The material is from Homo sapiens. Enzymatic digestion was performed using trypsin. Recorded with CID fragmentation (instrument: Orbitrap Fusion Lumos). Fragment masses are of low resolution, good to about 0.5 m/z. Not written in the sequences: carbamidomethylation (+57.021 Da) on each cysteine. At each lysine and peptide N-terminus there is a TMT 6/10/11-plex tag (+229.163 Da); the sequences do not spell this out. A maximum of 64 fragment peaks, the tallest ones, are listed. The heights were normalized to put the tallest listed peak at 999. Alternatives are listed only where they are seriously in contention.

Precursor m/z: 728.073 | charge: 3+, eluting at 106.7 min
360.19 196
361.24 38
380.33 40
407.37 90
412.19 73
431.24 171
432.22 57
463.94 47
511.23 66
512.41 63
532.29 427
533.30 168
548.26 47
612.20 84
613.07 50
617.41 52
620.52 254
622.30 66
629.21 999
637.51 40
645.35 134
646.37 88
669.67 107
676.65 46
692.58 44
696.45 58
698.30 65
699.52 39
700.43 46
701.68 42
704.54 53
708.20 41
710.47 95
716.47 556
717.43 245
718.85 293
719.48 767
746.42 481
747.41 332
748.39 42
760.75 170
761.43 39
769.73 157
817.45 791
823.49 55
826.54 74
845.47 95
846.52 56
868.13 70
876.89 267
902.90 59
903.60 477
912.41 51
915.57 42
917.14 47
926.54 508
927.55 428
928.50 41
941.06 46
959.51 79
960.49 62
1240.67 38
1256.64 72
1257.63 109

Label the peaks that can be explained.
360.19 is y3, 431.24 is y4, 532.29 is y5, 645.35 is y6, 746.42 is y7, 845.47 is y8, 959.51 is y9, 1256.64 is y12, 629.21 is y12(2+), 617.41 is b4, 716.47 is b5, 407.37 is b6(2+), 926.54 is b7, 612.20 is b10(2+), 669.67 is b11(2+), 718.85 is b12(2+), 769.73 is b13(2+), 876.89 is b15(2+), 698.30 is b5-18, 361.24 is y3 isotope, 432.22 is y4 isotope, 533.30 is y5 isotope, 717.43 is b5 isotope, 846.52 is y8 isotope, 960.49 is y9 isotope

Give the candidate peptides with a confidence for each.
NVSSVPLPAENVTITAGQR, probability 99%

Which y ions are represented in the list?
y3, y4, y5, y6, y7, y8, y9 and y12.

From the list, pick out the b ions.
b4, b5, b6, b7, b10, b11, b12, b13 and b15.

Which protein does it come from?
Ubiquitin-associated protein 2-like (UBAP2L, Q14157), residues 263 to 281.

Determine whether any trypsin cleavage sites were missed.
No missed cleavages.